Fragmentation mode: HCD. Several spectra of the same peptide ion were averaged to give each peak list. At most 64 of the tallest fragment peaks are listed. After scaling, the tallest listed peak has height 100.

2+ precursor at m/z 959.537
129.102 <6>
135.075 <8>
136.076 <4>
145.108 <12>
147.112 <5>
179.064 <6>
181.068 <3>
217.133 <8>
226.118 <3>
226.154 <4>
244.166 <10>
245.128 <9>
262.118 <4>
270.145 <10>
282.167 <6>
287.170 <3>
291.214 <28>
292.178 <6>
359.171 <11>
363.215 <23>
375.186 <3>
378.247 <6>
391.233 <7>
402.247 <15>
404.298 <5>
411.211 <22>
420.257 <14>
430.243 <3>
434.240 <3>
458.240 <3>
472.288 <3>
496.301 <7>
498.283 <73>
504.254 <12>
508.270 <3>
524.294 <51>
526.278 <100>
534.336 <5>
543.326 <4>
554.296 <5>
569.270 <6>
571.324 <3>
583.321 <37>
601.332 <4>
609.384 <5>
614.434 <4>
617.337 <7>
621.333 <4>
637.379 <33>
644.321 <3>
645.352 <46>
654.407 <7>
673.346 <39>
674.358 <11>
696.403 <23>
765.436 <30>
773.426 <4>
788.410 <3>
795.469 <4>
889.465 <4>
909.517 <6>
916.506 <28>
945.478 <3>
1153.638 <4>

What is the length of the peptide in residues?
It contains 13 residues.

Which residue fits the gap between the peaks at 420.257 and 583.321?
The distance between the peaks is 163.064, which fits the residue mass of tyrosine (Y), 163.063.

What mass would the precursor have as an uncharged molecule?
1917.059 Da, i.e. (m/z − 1.00728) × 2.

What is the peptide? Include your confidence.
[+144.1021]-HELLQPFNVLYEK[+144.1021] - 99%

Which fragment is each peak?
291.21 (y1 +K[+144.1021]) | 420.26 (y2 +E) | 583.32 (y3 +Y) | 696.40 (y4 +L) | 795.47 (y5 +V) | 909.52 (y6 +N) | 1153.64 (y8 +PF) | 282.17 (b1 +[+144.1021]-H) | 411.21 (b2 +E) | 524.29 (b3 +L) | 637.38 (b4 +L) | 765.44 (b5 +Q) | 402.25 (y2-H2O) | 496.30 (a3) | 609.38 (a4) | 359.17 (int. PFN) | 458.24 (int. PFNV) | 571.32 (int. PFNVL) | 136.08 (immonium Y) | 145.11 (whole tag)

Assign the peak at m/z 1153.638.
m/z 1153.638 is due to y8, that is, the last 8 residues (PFNVLYEK), charge 1+.

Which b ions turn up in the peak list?
b1, b2, b3, b4 and b5.